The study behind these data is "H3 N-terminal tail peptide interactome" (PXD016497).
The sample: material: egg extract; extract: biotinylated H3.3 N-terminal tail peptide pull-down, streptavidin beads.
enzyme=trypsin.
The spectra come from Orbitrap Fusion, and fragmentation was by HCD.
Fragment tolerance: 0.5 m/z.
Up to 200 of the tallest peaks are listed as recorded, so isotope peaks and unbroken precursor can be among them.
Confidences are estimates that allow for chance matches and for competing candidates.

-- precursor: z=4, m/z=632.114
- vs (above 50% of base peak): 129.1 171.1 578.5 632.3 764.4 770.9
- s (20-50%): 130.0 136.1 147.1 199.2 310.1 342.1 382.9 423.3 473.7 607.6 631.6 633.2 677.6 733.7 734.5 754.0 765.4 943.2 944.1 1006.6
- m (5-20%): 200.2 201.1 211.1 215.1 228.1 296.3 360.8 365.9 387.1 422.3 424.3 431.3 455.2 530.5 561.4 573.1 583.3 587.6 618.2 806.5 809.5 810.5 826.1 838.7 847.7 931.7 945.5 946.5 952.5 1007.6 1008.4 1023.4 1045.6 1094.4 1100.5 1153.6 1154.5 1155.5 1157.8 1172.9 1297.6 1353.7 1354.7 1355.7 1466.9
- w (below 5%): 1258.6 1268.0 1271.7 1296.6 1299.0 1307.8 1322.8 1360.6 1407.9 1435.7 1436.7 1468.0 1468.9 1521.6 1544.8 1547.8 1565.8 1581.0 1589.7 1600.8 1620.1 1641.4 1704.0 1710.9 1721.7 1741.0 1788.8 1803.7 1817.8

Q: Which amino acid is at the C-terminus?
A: K, that is, lysine.

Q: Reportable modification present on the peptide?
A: Modifications to report: none.

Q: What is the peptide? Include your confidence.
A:
* VVQGKEPAHLISLFGGKPMIIYK: 99%

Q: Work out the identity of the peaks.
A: 129.1 (y1-H2O) | 136.1 (imm(Y)) | 147.1 (y1) | 171.1 (a2) | 199.2 (b2) | 310.1 (y2) | 382.9 (y6 2+) | 423.3 (y3) | 473.7 (b9 2+) | 530.5 (b10 2+) | 573.1 (y15 3+) | 677.6 (y12 2+) | 733.7 (y13 2+ or y20 3+) | 764.4 (y6) | 809.5 (b8) | 943.2 (y17 2+) | 1006.6 (y9) | 1153.6 (y10) | 1154.5 (y10 isotope) | 1172.9 (b11) | 1353.7 (y12) | 1354.7 (y12 isotope) | 1466.9 (y13) | 1468.0 (y13 isotope)